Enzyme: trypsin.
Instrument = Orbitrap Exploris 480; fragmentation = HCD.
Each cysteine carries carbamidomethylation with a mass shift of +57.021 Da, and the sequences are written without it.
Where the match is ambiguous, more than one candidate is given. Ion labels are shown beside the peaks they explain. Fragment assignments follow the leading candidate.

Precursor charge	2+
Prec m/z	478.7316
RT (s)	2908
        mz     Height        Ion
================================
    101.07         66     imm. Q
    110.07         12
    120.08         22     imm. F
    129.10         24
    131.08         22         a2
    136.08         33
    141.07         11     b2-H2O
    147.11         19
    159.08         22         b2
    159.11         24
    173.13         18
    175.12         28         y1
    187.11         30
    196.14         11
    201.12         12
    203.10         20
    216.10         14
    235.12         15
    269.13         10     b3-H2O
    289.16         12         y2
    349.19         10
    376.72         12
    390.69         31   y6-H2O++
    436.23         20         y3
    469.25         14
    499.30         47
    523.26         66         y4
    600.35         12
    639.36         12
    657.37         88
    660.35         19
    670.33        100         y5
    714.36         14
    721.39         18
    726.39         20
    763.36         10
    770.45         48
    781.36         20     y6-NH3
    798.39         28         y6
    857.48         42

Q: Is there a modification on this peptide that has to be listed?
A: No reportable modification.

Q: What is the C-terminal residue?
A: Arginine, written R.

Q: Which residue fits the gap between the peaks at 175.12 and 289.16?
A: It works out to 114.04, which fits asparagine (N) (residue mass 114.04).

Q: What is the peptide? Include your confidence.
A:
#1 ASQFSFNR (99%)
Probable second peptide in the scan: VSLGTPQVR, 2+, precursor 478.78. Ions: b2 187.11, y4 499.30, y5 600.35, y6 657.37, y7 770.45, y8 857.48